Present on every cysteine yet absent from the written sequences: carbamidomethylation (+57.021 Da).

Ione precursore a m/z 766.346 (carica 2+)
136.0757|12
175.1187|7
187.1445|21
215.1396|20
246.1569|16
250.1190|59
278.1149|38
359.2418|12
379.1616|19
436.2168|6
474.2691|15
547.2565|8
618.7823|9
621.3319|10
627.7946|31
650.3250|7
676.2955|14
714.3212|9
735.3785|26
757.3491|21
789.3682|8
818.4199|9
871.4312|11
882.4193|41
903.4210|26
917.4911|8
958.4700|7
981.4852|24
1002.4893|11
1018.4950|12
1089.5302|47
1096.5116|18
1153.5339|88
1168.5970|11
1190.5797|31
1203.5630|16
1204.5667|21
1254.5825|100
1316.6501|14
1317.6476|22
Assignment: NYTGDVM(ox)NFDIAR
Assignment confidence: very strong, 99%
Not ruled out: none
Modifications: oxidation on M7 | Calculated mass: 1530.6773 Da | Cleavages seen: 11 of 12 | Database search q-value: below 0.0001 | Observed mass: 1530.677 Da | Order not shown by the fragments: N1-Y2
Identified fragments: 1254.5825: y11 | 1153.5339: y10 | 250.1190: a2 | 1089.5302: y10-CH4SO | 882.4193: y7 | 278.1149: b2 | 627.7946: y11 2+ | 1190.5797: y11-CH4SO | 735.3785: y6 | 981.4852: y8 | 757.3491: precursor-H2O 2+ | 379.1616: b3 | 1096.5116: y9 | 246.1569: y2 | 474.2691: y4 | 359.2418: y3 | 136.0757: imm Y | 621.3319: y5 | 818.4199: y7-CH4SO | 917.4911: y8-CH4SO | 175.1187: y1
Probable second peptide in the scan: TILNSVNLEEGDAR, charge 2, m/z 765.89; its peaks: 215.1396: b2 | 676.2955: y6 | 903.4210: y8 | 1002.4893: y9 | 1203.5630: y11 | 1316.6501: y12

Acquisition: In terms of species, the sample is from Ferrimicrobium acidiphilum DSM 19497. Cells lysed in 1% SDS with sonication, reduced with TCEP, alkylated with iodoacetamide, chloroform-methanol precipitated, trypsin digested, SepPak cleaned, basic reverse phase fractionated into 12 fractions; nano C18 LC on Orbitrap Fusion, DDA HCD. Recorded for this sample: strain: DSM 19497; material: cells. Protease: trypsin. The spectra come from Orbitrap Fusion, and fragmentation was by HCD.